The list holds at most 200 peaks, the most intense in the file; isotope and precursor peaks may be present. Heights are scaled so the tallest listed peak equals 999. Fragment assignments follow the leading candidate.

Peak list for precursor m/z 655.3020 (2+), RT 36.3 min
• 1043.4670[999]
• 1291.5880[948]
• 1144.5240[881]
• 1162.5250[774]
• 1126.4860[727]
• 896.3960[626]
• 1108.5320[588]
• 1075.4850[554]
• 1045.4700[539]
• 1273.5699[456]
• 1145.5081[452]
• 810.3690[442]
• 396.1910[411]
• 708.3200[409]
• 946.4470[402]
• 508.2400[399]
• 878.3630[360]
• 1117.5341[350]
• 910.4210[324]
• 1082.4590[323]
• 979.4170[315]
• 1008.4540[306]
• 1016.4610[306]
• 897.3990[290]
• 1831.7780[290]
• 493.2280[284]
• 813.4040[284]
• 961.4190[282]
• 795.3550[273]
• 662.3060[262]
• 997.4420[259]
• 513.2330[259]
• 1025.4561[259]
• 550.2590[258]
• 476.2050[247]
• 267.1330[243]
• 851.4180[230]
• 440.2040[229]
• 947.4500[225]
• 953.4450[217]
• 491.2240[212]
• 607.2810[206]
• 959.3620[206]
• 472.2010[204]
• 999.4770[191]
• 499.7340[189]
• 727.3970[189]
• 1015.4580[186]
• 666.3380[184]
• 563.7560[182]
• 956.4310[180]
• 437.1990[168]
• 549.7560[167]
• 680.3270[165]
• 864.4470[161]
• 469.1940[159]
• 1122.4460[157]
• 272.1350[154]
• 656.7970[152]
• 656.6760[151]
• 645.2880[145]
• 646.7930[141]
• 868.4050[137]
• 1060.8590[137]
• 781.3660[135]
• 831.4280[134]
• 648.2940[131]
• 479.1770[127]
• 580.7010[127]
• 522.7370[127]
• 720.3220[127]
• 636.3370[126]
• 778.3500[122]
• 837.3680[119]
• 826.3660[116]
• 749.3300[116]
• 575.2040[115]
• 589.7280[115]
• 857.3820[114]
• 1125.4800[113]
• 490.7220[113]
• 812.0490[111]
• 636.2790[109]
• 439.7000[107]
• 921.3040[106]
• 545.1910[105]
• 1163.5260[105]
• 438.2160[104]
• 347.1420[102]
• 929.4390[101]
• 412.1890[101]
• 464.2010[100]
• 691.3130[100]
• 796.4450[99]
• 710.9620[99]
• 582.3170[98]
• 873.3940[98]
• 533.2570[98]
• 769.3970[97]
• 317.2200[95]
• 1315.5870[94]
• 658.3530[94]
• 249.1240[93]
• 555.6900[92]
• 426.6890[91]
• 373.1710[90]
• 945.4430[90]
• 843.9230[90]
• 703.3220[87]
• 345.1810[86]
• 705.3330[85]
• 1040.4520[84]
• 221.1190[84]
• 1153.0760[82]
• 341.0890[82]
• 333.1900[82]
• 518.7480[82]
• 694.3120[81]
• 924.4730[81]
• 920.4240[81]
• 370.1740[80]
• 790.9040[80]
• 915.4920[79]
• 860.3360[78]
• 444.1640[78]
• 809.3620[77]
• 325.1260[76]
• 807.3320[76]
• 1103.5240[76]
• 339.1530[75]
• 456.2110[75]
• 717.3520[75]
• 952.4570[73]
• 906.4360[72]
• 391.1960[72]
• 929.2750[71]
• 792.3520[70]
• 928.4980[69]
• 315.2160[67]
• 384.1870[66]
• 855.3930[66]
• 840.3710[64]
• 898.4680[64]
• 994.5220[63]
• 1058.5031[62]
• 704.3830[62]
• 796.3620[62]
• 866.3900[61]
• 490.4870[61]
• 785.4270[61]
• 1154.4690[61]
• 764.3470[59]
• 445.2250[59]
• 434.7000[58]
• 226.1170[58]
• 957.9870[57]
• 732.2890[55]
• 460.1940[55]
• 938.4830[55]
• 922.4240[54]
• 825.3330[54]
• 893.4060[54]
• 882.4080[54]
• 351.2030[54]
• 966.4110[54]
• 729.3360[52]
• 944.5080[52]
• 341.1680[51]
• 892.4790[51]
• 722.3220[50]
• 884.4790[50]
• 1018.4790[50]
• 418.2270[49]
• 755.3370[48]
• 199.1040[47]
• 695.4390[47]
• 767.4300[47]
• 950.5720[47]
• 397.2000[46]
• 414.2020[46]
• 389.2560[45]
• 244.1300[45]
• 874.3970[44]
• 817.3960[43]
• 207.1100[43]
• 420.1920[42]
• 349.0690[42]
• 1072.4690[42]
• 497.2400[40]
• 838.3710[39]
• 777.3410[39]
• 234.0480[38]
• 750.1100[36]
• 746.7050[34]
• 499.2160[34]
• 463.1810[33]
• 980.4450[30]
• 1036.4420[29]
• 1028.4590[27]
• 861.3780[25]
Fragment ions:
  1043.4670 b9
  1144.5240 b10
  1162.5250 y10
  1126.4860 b10-H2O
  896.3960 b8
  1075.4850 y9
  1145.5081 y10-NH3
  396.1910 y3-H2O
  708.3200 b6
  946.4470 y8
  897.3990 b8 isotope
  813.4040 y7-H2O
  795.3550 b7
  513.2330 b9-H2O++
  1025.4561 b9-H2O
  267.1330 y2
  947.4500 y8 isotope
  607.2810 b5
  563.7560 b10-H2O++
  680.3270 a6
  646.7930 p-NH3++
  868.4050 a8
  831.4280 y7
  479.1770 b4
  439.7000 b8-H2O++
  1163.5260 y10 isotope
  929.4390 y8-NH3
  249.1240 y2-H2O
  373.1710 EDK internal
  703.3220 y6
  796.3620 b7 isotope
  418.2270 KTST internal
  414.2020 y3
  207.1100 a2
  497.2400 y4-H2O
  777.3410 b7-H2O
Match: FSEDKTSTFTF - 99%
Modified residues: none; Theoretical neutral mass: 1308.5874 Da; Mass error: +1.6 ppm; Explained intensity: 33%; Cleavages seen: 10 of 10; Protein match: Outer membrane protein beta-barrel domain-containing protein (SAMN05444388_101417, O30488); Position in protein: 40-50; Protein's organism: Flavobacterium johnsoniae; Order not fixed by the main ion series: none

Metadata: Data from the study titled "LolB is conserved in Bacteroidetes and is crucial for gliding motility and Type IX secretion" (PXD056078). The sample was obtained from Flavobacterium johnsoniae. Proteolysis: trypsin. Data were collected on timsTOF Pro.